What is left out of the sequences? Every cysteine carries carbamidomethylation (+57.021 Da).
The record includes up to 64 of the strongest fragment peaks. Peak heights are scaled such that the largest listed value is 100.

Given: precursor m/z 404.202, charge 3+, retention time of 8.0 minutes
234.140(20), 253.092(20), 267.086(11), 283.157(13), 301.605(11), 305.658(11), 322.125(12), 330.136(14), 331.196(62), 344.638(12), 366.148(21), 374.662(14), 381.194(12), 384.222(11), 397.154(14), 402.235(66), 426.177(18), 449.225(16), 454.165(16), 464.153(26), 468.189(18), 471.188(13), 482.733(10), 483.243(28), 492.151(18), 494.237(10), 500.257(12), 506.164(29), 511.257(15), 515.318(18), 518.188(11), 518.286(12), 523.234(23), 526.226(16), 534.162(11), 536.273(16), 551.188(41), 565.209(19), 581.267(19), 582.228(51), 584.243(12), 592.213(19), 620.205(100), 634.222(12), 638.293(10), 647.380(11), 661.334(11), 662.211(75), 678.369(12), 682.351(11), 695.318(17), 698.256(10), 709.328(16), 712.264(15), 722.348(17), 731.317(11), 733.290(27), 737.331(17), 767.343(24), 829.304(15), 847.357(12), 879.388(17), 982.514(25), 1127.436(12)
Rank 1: NGGSDHQIAPSK (prob. 90%)
Molecular formula: C49H79N17O19
Monoisotopic mass: 1209.5738 Da
Explained intensity: 21%
Cleavages seen: 4 of 11
Order not shown by the fragments: N1-G3, S4-Q7, P10-K12
Fragment assignments:
234.140(20) n/a, 253.092(20) n/a, 267.086(11) n/a, 283.157(13) n/a, 301.605(11) n/a, 305.658(11) n/a, 322.125(12) n/a, 330.136(14) n/a, 331.196(62) y3, 344.638(12) n/a, 366.148(21) n/a, 374.662(14) n/a, 381.194(12) n/a, 384.222(11) y4-H2O, 397.154(14) n/a, 402.235(66) y4, 426.177(18) n/a, 449.225(16) n/a, 454.165(16) n/a, 464.153(26) n/a, 468.189(18) n/a, 471.188(13) n/a, 482.733(10) n/a, 483.243(28) y9-NH3 2+, 492.151(18) n/a, 494.237(10) DHQI internal, 500.257(12) n/a, 506.164(29) n/a, 511.257(15) y10-H2O 2+, 515.318(18) y5, 518.188(11) n/a, 518.286(12) n/a, 523.234(23) n/a, 526.226(16) n/a, 534.162(11) n/a, 536.273(16) n/a, 551.188(41) b6-NH3, 565.209(19) n/a, 581.267(19) n/a, 582.228(51) n/a, 584.243(12) n/a, 592.213(19) n/a, 620.205(100) n/a, 634.222(12) n/a, 638.293(10) n/a, 647.380(11) n/a, 661.334(11) n/a, 662.211(75) n/a, 678.369(12) n/a, 682.351(11) n/a, 695.318(17) n/a, 698.256(10) n/a, 709.328(16) n/a, 712.264(15) n/a, 722.348(17) n/a, 731.317(11) n/a, 733.290(27) n/a, 737.331(17) n/a, 767.343(24) n/a, 829.304(15) n/a, 847.357(12) n/a, 879.388(17) n/a, 982.514(25) y9, 1127.436(12) n/a

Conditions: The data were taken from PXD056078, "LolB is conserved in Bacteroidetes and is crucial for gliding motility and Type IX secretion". Organism(s): Flavobacterium johnsoniae. Proteins were cut into peptides with trypsin. MS/MS acquired on timsTOF Pro.